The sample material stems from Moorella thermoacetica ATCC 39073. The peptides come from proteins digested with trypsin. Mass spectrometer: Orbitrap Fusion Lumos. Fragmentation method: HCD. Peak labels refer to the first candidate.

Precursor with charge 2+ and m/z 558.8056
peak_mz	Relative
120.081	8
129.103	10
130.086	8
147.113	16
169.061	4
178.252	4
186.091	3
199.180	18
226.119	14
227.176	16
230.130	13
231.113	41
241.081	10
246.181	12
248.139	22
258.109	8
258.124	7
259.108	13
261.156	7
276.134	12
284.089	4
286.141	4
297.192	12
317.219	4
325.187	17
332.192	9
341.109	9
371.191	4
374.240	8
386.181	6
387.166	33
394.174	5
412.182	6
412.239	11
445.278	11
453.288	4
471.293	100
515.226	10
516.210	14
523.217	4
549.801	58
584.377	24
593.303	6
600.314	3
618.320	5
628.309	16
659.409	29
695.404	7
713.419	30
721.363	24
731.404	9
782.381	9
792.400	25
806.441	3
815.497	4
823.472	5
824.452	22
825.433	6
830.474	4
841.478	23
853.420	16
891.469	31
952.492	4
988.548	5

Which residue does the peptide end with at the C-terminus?
That is lysine (K).

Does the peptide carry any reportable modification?
No modifications to list.

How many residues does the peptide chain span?
10 residues in total.

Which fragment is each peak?
Imm-F	120.081
y1-H2O	129.103
y1-NH3	130.086
y1	147.113
int. PGA	226.119
y2	246.181
a2	248.139
int. QE	258.109
b2-H2O	258.124
b2-NH3	259.108
b2	276.134
y3	317.219
int. PGAV	325.187
int. QEL	371.191
y4	374.240
b3-H2O	386.181
b3-NH3	387.166
y8-H2O^2	412.239
y5	471.293
b4-H2O	515.226
b4-NH3	516.210
prec-H2O^2	549.801
y6	584.377
b5-H2O	628.309
y7-H2O	695.404
y7	713.419
b7-H2O	782.381
y8-H2O	823.472
y8-NH3	824.452
y8	841.478
b8-H2O	853.420
b9-H2O	952.492
y9	988.548

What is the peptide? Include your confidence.
QFQELPGAVK
Probability: 0.99
Likely also present: EGDGVTILAGGK (2+), giving y3 261.156, y4 332.192, y5 445.278, y7 659.409, y9 815.497